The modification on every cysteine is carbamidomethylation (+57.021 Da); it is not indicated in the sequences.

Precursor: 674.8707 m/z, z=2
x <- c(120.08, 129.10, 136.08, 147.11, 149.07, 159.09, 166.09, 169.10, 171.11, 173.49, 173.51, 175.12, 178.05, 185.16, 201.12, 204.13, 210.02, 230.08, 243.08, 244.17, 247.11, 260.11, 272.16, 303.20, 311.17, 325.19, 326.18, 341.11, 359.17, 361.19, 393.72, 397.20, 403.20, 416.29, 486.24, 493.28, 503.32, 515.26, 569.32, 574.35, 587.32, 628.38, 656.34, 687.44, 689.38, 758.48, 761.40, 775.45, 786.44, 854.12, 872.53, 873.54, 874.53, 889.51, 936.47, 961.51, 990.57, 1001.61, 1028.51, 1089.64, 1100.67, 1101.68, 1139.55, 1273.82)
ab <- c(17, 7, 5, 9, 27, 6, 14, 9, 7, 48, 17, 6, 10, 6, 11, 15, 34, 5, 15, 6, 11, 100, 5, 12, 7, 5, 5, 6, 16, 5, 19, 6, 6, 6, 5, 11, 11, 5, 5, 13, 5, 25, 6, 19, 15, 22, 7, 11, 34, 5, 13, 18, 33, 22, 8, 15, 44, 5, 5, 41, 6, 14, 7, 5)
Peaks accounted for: 147.11 is y1 +K; 204.13 is y2 +G; 303.20 is y3 +V; 416.29 is y4 +L; 503.32 is y5 +S; 574.35 is y6 +A; 687.44 is y7 +L; 758.48 is y8 +A; 889.51 is y9 +M; 990.57 is y10 +T; 1089.64 is y11 +V; 260.11 is b2 +MQ; 359.17 is b3 +V; 129.10 is y1-H2O; 243.08 is b2-NH3; 403.20 is int VTMA
Candidate: MQVTMALASLVGK
Posterior probability: 0.99
Other candidates: none
Formula: C58H105N15O17S2
Share of listed intensity explained: 39%
Bonds covered: 11 of 12
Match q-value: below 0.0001
From protein: Dedicator of cytokinesis protein 8 (Dock8, Q8C147)
Residues: 1550-1562
Taxon: Mus musculus
Measured neutral mass: 1347.727 Da
Order taken from the database: M1-Q2

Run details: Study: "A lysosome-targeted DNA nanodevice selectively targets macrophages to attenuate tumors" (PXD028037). Organism of origin: Mus musculus. Cleaved with trypsin. Acquired on Orbitrap Fusion Lumos with HCD.